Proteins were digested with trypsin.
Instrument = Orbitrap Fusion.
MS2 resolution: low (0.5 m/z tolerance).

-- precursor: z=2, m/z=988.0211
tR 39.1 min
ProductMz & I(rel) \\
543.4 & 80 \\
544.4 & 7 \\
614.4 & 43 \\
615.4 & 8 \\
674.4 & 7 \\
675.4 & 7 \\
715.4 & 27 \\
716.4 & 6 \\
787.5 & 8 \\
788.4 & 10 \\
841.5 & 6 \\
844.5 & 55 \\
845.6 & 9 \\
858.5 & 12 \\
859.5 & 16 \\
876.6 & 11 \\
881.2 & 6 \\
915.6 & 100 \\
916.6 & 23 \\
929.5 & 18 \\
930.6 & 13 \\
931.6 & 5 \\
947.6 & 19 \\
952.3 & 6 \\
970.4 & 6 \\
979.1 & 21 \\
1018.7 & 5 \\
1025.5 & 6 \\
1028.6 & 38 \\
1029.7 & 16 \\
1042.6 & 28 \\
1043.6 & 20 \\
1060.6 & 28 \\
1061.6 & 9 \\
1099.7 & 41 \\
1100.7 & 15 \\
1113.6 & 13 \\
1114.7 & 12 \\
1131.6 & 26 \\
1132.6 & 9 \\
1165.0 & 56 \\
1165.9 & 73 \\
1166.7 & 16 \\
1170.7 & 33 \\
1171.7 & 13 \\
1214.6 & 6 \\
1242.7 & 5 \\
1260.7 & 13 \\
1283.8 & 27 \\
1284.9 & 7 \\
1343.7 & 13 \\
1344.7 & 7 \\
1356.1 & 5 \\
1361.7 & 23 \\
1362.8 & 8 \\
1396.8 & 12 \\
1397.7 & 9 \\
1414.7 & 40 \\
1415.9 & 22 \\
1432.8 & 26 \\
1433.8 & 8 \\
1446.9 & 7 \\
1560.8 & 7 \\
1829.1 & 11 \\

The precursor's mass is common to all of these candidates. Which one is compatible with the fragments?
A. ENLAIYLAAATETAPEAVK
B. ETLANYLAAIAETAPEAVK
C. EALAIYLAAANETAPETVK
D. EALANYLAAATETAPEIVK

Select B (ETLANYLAAIAETAPEAVK). Matched b and y ions stand at 10 for A, 19 for B, 3 for C and 1 for D.

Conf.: 0.99
Annotated peaks: 915.6 -> y9 | 543.4 -> y5 | 844.5 -> y8 | 614.4 -> y6 | 1099.7 -> y11 | 1414.7 -> b14-H2O | 1028.6 -> y10 | 1170.7 -> y12 | 1042.6 -> b10-H2O | 1060.6 -> b10 | 715.4 -> y7 | 1283.8 -> y13 | 1131.6 -> b11 | 1432.8 -> b14 | 916.6 -> y9 13C | 1361.7 -> b13 | 1415.9 -> b14-H2O 13C | 979.1 -> p-H2O^2 | 947.6 -> b9 | 929.5 -> b9-H2O | 1029.7 -> y10 13C | 859.5 -> b8-NH3 | 1100.7 -> y11 13C | 1113.6 -> b11-H2O | 1171.7 -> y12 13C | 1260.7 -> b12 | 930.6 -> b9-H2O 13C | 1343.7 -> b13-H2O | 858.5 -> b8-H2O | 1829.1 -> b18 | 876.6 -> b8 | 788.4 -> b7-NH3 | 845.6 -> y8 13C | 1061.6 -> b10 13C | 1132.6 -> b11 13C | 787.5 -> b7-H2O | 615.4 -> y6 13C | 1362.8 -> b13 13C | 1433.8 -> b14 13C | 1446.9 -> y14 | 1284.9 -> y13 13C | 544.4 -> y5 13C | 1560.8 -> y15 | 674.4 -> b6-H2O | 716.4 -> y7 13C | 1242.7 -> b12-H2O